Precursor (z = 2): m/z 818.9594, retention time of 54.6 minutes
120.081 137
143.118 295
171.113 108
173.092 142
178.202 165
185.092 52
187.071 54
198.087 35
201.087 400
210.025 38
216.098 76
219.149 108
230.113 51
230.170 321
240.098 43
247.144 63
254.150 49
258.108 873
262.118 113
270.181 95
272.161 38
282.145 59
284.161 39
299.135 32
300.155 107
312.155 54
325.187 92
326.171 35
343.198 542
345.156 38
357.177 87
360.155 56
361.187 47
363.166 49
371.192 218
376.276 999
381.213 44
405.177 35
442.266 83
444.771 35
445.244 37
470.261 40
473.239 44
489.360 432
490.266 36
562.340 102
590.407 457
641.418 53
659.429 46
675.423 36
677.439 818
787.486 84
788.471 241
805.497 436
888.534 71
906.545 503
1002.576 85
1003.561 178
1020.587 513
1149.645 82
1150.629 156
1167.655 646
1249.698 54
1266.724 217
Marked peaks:
immonium F 120.081
internal GI-28 143.118
internal GI 171.113
a2 173.092
internal EG 187.071
internal NT-18 198.087
b2 201.087
internal NT 216.098
internal VF-28 219.149
a3 230.113
tag ion 230.170
b3-18 240.098
internal VF 247.144
b3 258.108
internal FN 262.118
internal GIV 270.181
internal EGI-18 282.145
internal EGI 300.155
a4 343.198
internal FNT-18 345.156
internal VFN 361.187
internal FNT 363.166
b4 371.192
y1 376.276
a5 442.266
y6-18^2 444.771
b5 470.261
y2 489.360
y3 590.407
y4-18 659.429
y4 677.439
y5-18 787.486
y5-17 788.471
y5 805.497
y6-18 888.534
y6 906.545
y7-18 1002.576
y7-17 1003.561
y7 1020.587
y8-18 1149.645
y8-17 1150.629
y8 1167.655
y9-17 1249.698
y9 1266.724
Sequence: AEGIVFNTQSTIK(+229.16)
Certainty: firm, 99%
PTMs: a TMT 6/10/11-plex tag on K13
Monoisotopic mass: 1635.9035 Da
Matched intensity: 90%
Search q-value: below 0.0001
From protein: Alpha-aminoadipic semialdehyde synthase, mitochondrial (Aass, Q99K67)
Protein's organism: Mus musculus
Order taken from the database: A1-E2

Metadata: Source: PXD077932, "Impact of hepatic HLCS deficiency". This sample is of Mus musculus origin. Conditions of this sample: run type: fraction series; material: liver; genotype: Hlcs floxed; time: 24 h fasted; tmt mix: eGFP-injected control and iCre-injected Hlcs liver knockout; fraction: 15. Enzyme: trypsin. Instrument: Orbitrap Fusion Lumos (fragmentation by HCD).